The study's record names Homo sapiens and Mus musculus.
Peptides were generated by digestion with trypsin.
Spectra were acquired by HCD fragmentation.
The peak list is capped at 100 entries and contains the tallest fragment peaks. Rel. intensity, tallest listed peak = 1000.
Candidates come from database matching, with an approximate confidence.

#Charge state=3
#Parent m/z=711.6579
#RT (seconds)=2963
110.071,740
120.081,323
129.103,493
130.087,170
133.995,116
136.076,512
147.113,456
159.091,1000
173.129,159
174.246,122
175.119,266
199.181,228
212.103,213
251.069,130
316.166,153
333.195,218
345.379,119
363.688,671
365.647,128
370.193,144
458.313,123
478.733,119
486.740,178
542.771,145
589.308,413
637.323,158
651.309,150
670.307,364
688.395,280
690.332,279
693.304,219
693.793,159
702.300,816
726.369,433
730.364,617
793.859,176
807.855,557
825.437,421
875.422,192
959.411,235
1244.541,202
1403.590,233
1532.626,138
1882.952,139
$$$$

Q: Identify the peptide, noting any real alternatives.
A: RGDFIHVM(+15.99)DNSDPNWWK
Chance of being right: 99%

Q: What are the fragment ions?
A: 147.113 [y1 +K]; 333.195 [y2 +W]; 730.364 [y5 +PNW]; 589.308 [b5]; 726.369 [b6 +H]; 363.688 [b6 2+]; 825.437 [b7 +V]; 486.740 [b8 2+ +M(+15.99)]; 1403.590 [b12]; 702.300 [b12 2+]; 807.855 [b14 2+ +PN]; 129.103 [y1-H2O]; 130.087 [y1-NH3]; 316.166 [y2-NH3]; 1244.541 [y10-CH4SO]; 693.304 [b12-H2O 2+]; 693.793 [b12-NH3 2+]; 212.103 [PN internal]; 110.071 [immonium H]; 120.081 [immonium F]; 159.091 [immonium W]

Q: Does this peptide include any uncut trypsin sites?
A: The enzyme failed to cut after R1, giving a count of 1.

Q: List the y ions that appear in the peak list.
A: y1, y2 and y5.

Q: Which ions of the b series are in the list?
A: b5, b6, b7, b8, b12 and b14.